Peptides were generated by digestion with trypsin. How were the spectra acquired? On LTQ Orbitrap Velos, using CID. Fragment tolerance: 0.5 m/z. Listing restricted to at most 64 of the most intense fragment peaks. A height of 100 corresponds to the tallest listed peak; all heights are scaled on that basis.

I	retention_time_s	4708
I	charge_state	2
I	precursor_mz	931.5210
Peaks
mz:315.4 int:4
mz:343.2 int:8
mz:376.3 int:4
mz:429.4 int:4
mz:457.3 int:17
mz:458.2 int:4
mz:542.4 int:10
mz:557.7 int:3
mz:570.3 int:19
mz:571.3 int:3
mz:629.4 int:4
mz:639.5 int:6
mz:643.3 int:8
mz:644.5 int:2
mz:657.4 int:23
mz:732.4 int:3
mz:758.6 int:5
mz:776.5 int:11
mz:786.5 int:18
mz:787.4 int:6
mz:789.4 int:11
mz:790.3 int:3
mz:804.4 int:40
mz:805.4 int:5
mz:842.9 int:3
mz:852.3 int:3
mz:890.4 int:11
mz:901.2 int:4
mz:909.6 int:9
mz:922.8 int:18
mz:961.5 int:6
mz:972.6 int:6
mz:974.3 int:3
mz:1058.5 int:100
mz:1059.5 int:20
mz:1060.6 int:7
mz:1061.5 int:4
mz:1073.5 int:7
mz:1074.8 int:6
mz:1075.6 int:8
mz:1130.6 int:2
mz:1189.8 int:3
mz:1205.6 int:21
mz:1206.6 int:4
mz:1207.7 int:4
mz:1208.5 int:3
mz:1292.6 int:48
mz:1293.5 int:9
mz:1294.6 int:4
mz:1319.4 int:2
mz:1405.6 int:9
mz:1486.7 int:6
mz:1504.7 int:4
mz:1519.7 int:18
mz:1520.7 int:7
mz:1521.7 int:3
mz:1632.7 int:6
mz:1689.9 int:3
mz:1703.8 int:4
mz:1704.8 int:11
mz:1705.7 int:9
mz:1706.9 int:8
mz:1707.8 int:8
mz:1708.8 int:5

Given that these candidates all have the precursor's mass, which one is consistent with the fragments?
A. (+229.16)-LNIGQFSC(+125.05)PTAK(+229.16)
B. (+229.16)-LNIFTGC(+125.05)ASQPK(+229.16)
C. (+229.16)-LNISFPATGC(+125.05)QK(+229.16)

C: (+229.16)-LNISFPATGC(+125.05)QK(+229.16). Matched b and y ion counts: 8 for A, 8 for B and 20 for C.

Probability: 99%
Annotated peaks: y1 at 376.3, y3 at 732.4, y4 at 789.4, y5 at 890.4, y6 at 961.5, y7 at 1058.5, y8 at 1205.6, y9 at 1292.6, y10 at 1405.6, y11 at 1519.7, b1 at 343.2, b2 at 457.3, b3 at 570.3, b4 at 657.4, b5 at 804.4, b7 at 972.6, b8 at 1073.5, b9 at 1130.6, b11 at 1486.7, b4-H2O at 639.5, b5-H2O at 786.5, a1 at 315.4, a2 at 429.4, a3 at 542.4, a4 at 629.4, a5 at 776.5, b2 isotope at 458.2, b3 isotope at 571.3, y4 isotope at 790.3, b5 isotope at 805.4, y7 isotope at 1059.5, y8 isotope at 1206.6, y9 isotope at 1293.5, y11 isotope at 1520.7